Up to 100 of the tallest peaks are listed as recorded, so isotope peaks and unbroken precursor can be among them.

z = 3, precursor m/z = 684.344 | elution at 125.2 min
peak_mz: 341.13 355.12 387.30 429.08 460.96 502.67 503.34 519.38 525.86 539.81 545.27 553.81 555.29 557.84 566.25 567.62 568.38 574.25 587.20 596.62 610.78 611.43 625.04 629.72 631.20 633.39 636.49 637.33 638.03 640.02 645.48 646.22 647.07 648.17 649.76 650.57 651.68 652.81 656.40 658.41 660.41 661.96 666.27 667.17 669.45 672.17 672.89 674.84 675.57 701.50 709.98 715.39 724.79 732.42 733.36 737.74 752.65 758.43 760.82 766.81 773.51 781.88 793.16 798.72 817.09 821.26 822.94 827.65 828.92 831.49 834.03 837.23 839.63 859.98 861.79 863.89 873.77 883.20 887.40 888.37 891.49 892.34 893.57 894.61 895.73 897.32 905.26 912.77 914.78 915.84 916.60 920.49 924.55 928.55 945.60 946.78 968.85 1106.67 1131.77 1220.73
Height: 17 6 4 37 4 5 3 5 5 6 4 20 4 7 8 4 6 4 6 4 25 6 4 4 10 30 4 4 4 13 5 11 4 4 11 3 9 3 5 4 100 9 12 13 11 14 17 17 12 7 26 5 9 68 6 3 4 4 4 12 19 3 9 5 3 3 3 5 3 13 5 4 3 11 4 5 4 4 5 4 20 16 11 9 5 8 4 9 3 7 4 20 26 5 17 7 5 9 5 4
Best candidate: RPDYIGAFWNVVNWEK(cam) (confidence 40%); alternatively RPDYIGAFWNVVNWE(cam)K (confidence 35%)
Assignments (best match): y3 at 519.38, b9^2+ at 553.81, y8^2+ at 566.25, b10^2+ at 610.78, y4 at 633.39, y9^2+ at 640.02, b5 at 645.48, b11^2+ at 660.41, y10^2+ at 675.57, b12^2+ at 709.98, y5-NH3 at 715.39, y5 at 732.42, y5 13C at 733.36, b13^2+ at 766.81, b7 at 773.51, y6 at 831.49, b14^2+ at 859.98, b8 at 920.49, b15^2+ at 924.55, y7-NH3 at 928.55, y7 at 945.60, y7 13C at 946.78, b9 at 1106.67, b10 at 1220.73

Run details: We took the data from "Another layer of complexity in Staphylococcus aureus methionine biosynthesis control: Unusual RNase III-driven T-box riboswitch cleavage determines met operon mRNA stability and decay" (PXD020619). Species of origin: Staphylococcus aureus subsp. aureus str. Newman. The sample: strain: Newman; material: cells; medium: chemically defined medium without methionine; treatment: methionine addition after methionine deprivation; dose: 10 mM methionine; time: 60 min after methionine addition; method: Orbitrap Elite, label-free. Proteins were subjected to digestion with trypsin. The technique used to fragment the peptides was CID. Fragment masses are of low resolution, good to about 0.5 m/z.